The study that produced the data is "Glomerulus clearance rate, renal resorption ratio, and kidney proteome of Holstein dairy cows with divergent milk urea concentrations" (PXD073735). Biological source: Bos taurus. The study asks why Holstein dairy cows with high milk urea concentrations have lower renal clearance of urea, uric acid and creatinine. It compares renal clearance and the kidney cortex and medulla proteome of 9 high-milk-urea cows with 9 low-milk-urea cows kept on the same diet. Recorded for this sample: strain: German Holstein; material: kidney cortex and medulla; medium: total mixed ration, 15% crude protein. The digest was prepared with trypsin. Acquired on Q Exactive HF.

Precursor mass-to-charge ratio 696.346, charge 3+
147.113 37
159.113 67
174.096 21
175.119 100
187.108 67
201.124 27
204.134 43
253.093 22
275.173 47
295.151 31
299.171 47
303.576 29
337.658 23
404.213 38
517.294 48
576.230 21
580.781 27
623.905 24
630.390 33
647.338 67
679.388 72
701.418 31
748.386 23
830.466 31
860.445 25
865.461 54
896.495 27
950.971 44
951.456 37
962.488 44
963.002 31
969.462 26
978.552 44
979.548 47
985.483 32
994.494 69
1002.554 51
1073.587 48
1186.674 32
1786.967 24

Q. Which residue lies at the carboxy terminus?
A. Residue: lysine (K).

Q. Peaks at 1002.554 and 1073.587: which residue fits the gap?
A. The spacing of 71.033 matches alanine (A), whose residue mass is 71.037.

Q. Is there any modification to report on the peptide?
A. Yes, specifically oxidation on M7.

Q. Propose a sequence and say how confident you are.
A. VSDDTVM(ox)HLATAEALLEAGK
Conf.: 0.99

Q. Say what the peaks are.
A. 147.11 is y1+ +K, 204.13 is y2+ +G, 275.17 is y3+ +A, 404.21 is y4+ +E, 517.29 is y5+ +L, 630.39 is y6+ +L, 701.42 is y7+ +A, 830.47 is y8+ +E, 1002.55 is y10+ +TA, 1073.59 is y11+ +A, 1186.67 is y12+ +L, 950.97 is y18++, 994.49 is y19++ +S, 187.11 is b2+ +VS, 962.49 is y19-CH4SO++, 985.48 is y19-H2O++, 159.11 is a2+, 201.12 is int(TV)

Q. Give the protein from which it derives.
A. ADP-ribosylhydrolase ARH1 (ADPRH, Q32KR8), residues 58 to 77; it is shared, with other genes numbering 1.

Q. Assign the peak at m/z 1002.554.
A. What appears at m/z 1002.554 is y10+, namely the last 10 residues (TAEALLEAGK), charge 1+.

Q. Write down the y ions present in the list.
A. y1, y2, y3, y4, y5, y6, y7, y8, y10, y11, y12, y18 and y19.